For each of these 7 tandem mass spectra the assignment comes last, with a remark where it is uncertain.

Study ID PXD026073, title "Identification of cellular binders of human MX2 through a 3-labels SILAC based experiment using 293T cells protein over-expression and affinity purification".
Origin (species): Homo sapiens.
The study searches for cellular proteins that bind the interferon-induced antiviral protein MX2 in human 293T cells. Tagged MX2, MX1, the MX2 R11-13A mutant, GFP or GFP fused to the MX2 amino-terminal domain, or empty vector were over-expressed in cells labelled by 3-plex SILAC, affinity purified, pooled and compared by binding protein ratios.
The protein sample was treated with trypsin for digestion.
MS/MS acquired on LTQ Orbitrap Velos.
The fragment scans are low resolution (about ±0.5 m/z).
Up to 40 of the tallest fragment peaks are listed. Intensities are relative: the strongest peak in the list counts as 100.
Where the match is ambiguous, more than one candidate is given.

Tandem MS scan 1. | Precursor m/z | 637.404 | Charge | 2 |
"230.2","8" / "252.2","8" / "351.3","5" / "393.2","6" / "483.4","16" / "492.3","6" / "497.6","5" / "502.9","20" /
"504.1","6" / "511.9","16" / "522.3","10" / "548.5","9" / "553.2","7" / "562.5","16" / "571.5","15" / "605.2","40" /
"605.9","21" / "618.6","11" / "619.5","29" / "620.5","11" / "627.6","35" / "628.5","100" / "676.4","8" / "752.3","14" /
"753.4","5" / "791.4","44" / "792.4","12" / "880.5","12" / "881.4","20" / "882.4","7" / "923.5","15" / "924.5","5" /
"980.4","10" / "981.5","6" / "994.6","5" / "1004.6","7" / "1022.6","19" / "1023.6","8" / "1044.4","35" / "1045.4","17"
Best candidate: VR(+6.02)TELADK(+4.03)VTK(+4.03)
How sure: very strong
Intensity explained: 50%
Order not fixed by the main ion series: V1-E4
Assigned peaks:
"230.2","8" [unassigned] / "252.2","8" [y2] / "351.3","5" [y3] / "393.2","6" [unassigned] / "483.4","16" [y4] / "492.3","6" [b4] / "497.6","5" [unassigned] / "502.9","20" [unassigned] /
"504.1","6" [unassigned] / "511.9","16" [b9++] / "522.3","10" [unassigned] / "548.5","9" [unassigned] / "553.2","7" [unassigned] / "562.5","16" [b10++] / "571.5","15" [unassigned] / "605.2","40" [b5] /
"605.9","21" [unassigned] / "618.6","11" [unassigned] / "619.5","29" [unassigned] / "620.5","11" [unassigned] / "627.6","35" [unassigned] / "628.5","100" [precursor-H2O++] / "676.4","8" [b6] / "752.3","14" [unassigned] /
"753.4","5" [unassigned] / "791.4","44" [b7] / "792.4","12" [b7 iso1] / "880.5","12" [unassigned] / "881.4","20" [unassigned] / "882.4","7" [unassigned] / "923.5","15" [b8] / "924.5","5" [b8 iso1] /
"980.4","10" [unassigned] / "981.5","6" [unassigned] / "994.6","5" [unassigned] / "1004.6","7" [b9-H2O] / "1022.6","19" [b9] / "1023.6","8" [b9 iso1] / "1044.4","35" [unassigned] / "1045.4","17" [unassigned]

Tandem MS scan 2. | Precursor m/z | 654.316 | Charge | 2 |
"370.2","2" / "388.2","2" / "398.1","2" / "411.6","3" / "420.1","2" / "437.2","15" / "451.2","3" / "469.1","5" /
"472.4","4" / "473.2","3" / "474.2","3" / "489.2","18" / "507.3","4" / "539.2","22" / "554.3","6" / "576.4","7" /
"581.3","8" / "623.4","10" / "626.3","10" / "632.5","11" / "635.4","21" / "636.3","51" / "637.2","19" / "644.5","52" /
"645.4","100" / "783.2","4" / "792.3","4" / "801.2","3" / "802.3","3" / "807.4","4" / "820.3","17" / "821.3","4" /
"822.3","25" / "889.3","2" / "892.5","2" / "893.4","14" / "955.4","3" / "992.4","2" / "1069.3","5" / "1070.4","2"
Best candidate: HTNYTMEHIR(+6.02)
How sure: weak
Assigned peaks:
"370.2","2" [unassigned] / "388.2","2" [unassigned] / "398.1","2" [unassigned] / "411.6","3" [unassigned] / "420.1","2" [unassigned] / "437.2","15" [unassigned] / "451.2","3" [unassigned] / "469.1","5" [unassigned] /
"472.4","4" [unassigned] / "473.2","3" [unassigned] / "474.2","3" [unassigned] / "489.2","18" [unassigned] / "507.3","4" [unassigned] / "539.2","22" [unassigned] / "554.3","6" [unassigned] / "576.4","7" [unassigned] /
"581.3","8" [unassigned] / "623.4","10" [unassigned] / "626.3","10" [unassigned] / "632.5","11" [unassigned] / "635.4","21" [unassigned] / "636.3","51" [unassigned] / "637.2","19" [unassigned] / "644.5","52" [unassigned] /
"645.4","100" [precursor-H2O++] / "783.2","4" [unassigned] / "792.3","4" [y6] / "801.2","3" [unassigned] / "802.3","3" [unassigned] / "807.4","4" [unassigned] / "820.3","17" [unassigned] / "821.3","4" [unassigned] /
"822.3","25" [unassigned] / "889.3","2" [unassigned] / "892.5","2" [unassigned] / "893.4","14" [unassigned] / "955.4","3" [y7] / "992.4","2" [unassigned] / "1069.3","5" [unassigned] / "1070.4","2" [unassigned]

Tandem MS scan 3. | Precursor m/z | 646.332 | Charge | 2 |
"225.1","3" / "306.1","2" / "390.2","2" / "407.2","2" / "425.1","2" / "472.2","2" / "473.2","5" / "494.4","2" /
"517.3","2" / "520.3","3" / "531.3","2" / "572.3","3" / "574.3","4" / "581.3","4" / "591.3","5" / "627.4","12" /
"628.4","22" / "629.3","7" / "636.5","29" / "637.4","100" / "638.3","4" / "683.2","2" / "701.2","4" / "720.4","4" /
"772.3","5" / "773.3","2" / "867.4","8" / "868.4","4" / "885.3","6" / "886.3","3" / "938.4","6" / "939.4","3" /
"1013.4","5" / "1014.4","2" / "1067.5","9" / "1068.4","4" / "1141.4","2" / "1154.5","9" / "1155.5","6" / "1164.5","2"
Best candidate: HSEAFEALQQK(+4.03)
How sure: very strong
Intensity explained: 64%
Order not fixed by the main ion series: none
Assigned peaks:
"225.1","3" [b2] / "306.1","2" [unassigned] / "390.2","2" [y3-NH3] / "407.2","2" [unassigned] / "425.1","2" [b4] / "472.2","2" [unassigned] / "473.2","5" [unassigned] / "494.4","2" [unassigned] /
"517.3","2" [unassigned] / "520.3","3" [y4] / "531.3","2" [unassigned] / "572.3","3" [b5] / "574.3","4" [y5-NH3] / "581.3","4" [unassigned] / "591.3","5" [y5] / "627.4","12" [unassigned] /
"628.4","22" [unassigned] / "629.3","7" [unassigned] / "636.5","29" [unassigned] / "637.4","100" [precursor-H2O++] / "638.3","4" [unassigned] / "683.2","2" [b6-H2O] / "701.2","4" [b6] / "720.4","4" [y6] /
"772.3","5" [b7] / "773.3","2" [b7 iso1] / "867.4","8" [unassigned] / "868.4","4" [unassigned] / "885.3","6" [b8] / "886.3","3" [b8 iso1] / "938.4","6" [y8] / "939.4","3" [y8 iso1] /
"1013.4","5" [b9] / "1014.4","2" [b9 iso1] / "1067.5","9" [y9] / "1068.4","4" [y9 iso1] / "1141.4","2" [b10] / "1154.5","9" [y10] / "1155.5","6" [y10 iso1] / "1164.5","2" [unassigned]

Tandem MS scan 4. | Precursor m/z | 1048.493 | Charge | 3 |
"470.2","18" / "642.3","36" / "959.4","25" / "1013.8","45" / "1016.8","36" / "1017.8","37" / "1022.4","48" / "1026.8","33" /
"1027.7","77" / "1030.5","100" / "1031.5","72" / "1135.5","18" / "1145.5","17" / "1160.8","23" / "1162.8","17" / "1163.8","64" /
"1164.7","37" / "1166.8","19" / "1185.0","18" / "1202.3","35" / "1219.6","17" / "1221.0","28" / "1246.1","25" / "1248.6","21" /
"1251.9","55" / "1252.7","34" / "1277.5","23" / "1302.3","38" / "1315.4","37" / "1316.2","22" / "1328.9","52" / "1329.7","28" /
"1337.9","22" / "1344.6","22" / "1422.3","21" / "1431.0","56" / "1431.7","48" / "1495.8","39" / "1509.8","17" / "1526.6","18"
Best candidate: AVTNEPEEEELATLSEEEIAM(+15.99)AVTAWEK(+8.01)
How sure: strong
Intensity explained: 43%
Order not fixed by the main ion series: A1-E5, P6-L14, S15-I19, A22-V23, E27-K28
Assigned peaks:
"470.2","18" [y3] / "642.3","36" [y5] / "959.4","25" [y8] / "1013.8","45" [unassigned] / "1016.8","36" [unassigned] / "1017.8","37" [unassigned] / "1022.4","48" [unassigned] / "1026.8","33" [unassigned] /
"1027.7","77" [unassigned] / "1030.5","100" [y9] / "1031.5","72" [y9 iso1] / "1135.5","18" [unassigned] / "1145.5","17" [unassigned] / "1160.8","23" [unassigned] / "1162.8","17" [unassigned] / "1163.8","64" [unassigned] /
"1164.7","37" [unassigned] / "1166.8","19" [b21++] / "1185.0","18" [unassigned] / "1202.3","35" [y21++ or b22++] / "1219.6","17" [unassigned] / "1221.0","28" [unassigned] / "1246.1","25" [unassigned] / "1248.6","21" [unassigned] /
"1251.9","55" [b23++] / "1252.7","34" [unassigned] / "1277.5","23" [unassigned] / "1302.3","38" [b24++] / "1315.4","37" [y23++] / "1316.2","22" [unassigned] / "1328.9","52" [b25-H2O++] / "1329.7","28" [unassigned] /
"1337.9","22" [b25++] / "1344.6","22" [unassigned] / "1422.3","21" [unassigned] / "1431.0","56" [b26++] / "1431.7","48" [unassigned] / "1495.8","39" [unassigned] / "1509.8","17" [b14-NH3] / "1526.6","18" [b14]

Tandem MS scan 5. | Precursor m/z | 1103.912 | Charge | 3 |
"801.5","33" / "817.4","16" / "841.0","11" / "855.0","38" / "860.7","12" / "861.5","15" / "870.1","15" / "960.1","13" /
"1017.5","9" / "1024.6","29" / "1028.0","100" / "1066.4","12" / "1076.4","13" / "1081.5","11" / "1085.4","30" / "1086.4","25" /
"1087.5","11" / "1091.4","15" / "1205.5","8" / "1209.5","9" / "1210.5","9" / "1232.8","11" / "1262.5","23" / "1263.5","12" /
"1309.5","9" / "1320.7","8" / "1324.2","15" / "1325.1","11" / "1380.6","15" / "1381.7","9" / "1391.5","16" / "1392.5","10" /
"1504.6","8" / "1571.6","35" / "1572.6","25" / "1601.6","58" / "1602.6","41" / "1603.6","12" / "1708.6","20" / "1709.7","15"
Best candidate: LN(+0.98)SVQSSERPLFLVHPIEGSTTVFHSLASR
How sure: weak
Next best: LNSVQ(+0.98)SSERPLFLVHPIEGSTTVFHSLASR [very weak]
Assigned peaks (first sequence):
"801.5","33" [y15++] / "817.4","16" [y7] / "841.0","11" [unassigned] / "855.0","38" [b15++] / "860.7","12" [unassigned] / "861.5","15" [unassigned] / "870.1","15" [y16++] / "960.1","13" [b17++] /
"1017.5","9" [y9] / "1024.6","29" [b18++] / "1028.0","100" [y28+++] / "1066.4","12" [y29+++] / "1076.4","13" [unassigned] / "1081.5","11" [b10-H2O] / "1085.4","30" [unassigned] / "1086.4","25" [unassigned] /
"1087.5","11" [unassigned] / "1091.4","15" [unassigned] / "1205.5","8" [y11] / "1209.5","9" [unassigned] / "1210.5","9" [unassigned] / "1232.8","11" [y22++] / "1262.5","23" [y12] / "1263.5","12" [y12 iso1] /
"1309.5","9" [unassigned] / "1320.7","8" [b24++] / "1324.2","15" [unassigned] / "1325.1","11" [unassigned] / "1380.6","15" [unassigned] / "1381.7","9" [unassigned] / "1391.5","16" [y13] / "1392.5","10" [y13 iso1] /
"1504.6","8" [y14] / "1571.6","35" [b14] / "1572.6","25" [b14 iso1] / "1601.6","58" [y15] / "1602.6","41" [y15 iso1] / "1603.6","12" [unassigned] / "1708.6","20" [b15] / "1709.7","15" [b15 iso1]

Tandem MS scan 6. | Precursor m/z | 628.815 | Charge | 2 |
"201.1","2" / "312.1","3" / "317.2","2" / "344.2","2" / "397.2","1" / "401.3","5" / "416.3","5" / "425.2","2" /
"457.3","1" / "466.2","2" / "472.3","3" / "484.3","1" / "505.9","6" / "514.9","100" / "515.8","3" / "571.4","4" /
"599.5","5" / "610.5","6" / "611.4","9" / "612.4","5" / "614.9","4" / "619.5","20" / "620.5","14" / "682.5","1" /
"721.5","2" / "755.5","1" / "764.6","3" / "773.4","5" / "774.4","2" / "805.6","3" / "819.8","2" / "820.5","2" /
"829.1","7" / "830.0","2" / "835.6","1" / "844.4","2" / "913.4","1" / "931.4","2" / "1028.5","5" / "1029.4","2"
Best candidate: DLPSADSVQYR(+6.02)
How sure: very strong
Intensity explained: 62%
Order not fixed by the main ion series: D1-L2, P3-A5, S7-V8, Y10-R11
Assigned peaks:
"201.1","2" [a2] / "312.1","3" [unassigned] / "317.2","2" [unassigned] / "344.2","2" [y2] / "397.2","1" [unassigned] / "401.3","5" [unassigned] / "416.3","5" [unassigned] / "425.2","2" [unassigned] /
"457.3","1" [unassigned] / "466.2","2" [b5-H2O] / "472.3","3" [y3] / "484.3","1" [b5] / "505.9","6" [y9-H2O++] / "514.9","100" [y9++] / "515.8","3" [unassigned] / "571.4","4" [unassigned] /
"599.5","5" [b6] / "610.5","6" [unassigned] / "611.4","9" [unassigned] / "612.4","5" [unassigned] / "614.9","4" [unassigned] / "619.5","20" [precursor-H2O++] / "620.5","14" [unassigned] / "682.5","1" [unassigned] /
"721.5","2" [unassigned] / "755.5","1" [unassigned] / "764.6","3" [unassigned] / "773.4","5" [y6] / "774.4","2" [y6 iso1] / "805.6","3" [unassigned] / "819.8","2" [unassigned] / "820.5","2" [unassigned] /
"829.1","7" [unassigned] / "830.0","2" [unassigned] / "835.6","1" [unassigned] / "844.4","2" [unassigned] / "913.4","1" [unassigned] / "931.4","2" [unassigned] / "1028.5","5" [y9] / "1029.4","2" [y9 iso1]

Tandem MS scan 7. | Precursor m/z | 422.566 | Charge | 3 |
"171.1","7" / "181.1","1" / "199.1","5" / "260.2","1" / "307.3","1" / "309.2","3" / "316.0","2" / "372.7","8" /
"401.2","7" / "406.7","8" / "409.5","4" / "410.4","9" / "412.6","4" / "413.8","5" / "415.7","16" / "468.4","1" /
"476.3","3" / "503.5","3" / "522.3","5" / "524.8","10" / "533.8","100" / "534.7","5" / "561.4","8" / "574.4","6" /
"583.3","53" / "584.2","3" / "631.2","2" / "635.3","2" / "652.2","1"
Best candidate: R(+6.02)PDQQLQGEGK(+4.03)
How sure: weak
Assigned peaks:
"171.1","7" [unassigned] / "181.1","1" [unassigned] / "199.1","5" [unassigned] / "260.2","1" [b2] / "307.3","1" [unassigned] / "309.2","3" [unassigned] / "316.0","2" [unassigned] / "372.7","8" [b6++] /
"401.2","7" [unassigned] / "406.7","8" [unassigned] / "409.5","4" [unassigned] / "410.4","9" [unassigned] / "412.6","4" [unassigned] / "413.8","5" [unassigned] / "415.7","16" [unassigned] / "468.4","1" [unassigned] /
"476.3","3" [unassigned] / "503.5","3" [unassigned] / "522.3","5" [y5] / "524.8","10" [unassigned] / "533.8","100" [unassigned] / "534.7","5" [unassigned] / "561.4","8" [unassigned] / "574.4","6" [unassigned] /
"583.3","53" [unassigned] / "584.2","3" [unassigned] / "631.2","2" [b5] / "635.3","2" [y6] / "652.2","1" [unassigned]